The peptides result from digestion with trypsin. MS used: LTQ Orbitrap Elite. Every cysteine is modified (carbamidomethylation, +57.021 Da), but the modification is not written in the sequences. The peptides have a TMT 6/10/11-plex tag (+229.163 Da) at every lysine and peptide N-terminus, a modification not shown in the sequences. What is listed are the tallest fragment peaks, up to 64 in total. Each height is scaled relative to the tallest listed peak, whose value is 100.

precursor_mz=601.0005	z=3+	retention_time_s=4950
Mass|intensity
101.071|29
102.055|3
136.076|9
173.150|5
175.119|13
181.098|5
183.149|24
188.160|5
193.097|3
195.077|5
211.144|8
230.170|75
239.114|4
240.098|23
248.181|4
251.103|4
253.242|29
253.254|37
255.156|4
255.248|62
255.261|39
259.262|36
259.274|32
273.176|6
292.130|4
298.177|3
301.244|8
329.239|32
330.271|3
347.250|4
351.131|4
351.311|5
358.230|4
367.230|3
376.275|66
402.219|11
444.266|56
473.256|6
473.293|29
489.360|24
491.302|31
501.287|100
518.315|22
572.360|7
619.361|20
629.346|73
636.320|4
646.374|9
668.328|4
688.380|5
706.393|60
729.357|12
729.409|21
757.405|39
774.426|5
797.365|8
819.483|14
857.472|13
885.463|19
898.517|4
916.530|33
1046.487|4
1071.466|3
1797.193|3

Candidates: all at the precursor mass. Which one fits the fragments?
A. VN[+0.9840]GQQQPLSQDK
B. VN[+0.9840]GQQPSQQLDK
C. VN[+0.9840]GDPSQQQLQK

(A)
In terms of matched b and y ions, the counts are 12 for A, 7 for B and 4 for C.

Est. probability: 99%
Fragment ions:
376.275	y1
491.302	y2
619.361	y3
706.393	y4
819.483	y5
916.530	y6
329.239	b1
444.266	b2
501.287	b3
629.346	b4
757.405	b5
885.463	b6
688.380	y4-H2O
898.517	y6-H2O
301.244	a1
473.293	a3
729.409	a5
857.472	a6
183.149	internal-PL-CO
211.144	internal-PL
298.177	internal-PLS
101.071	Q immonium
230.170	whole tag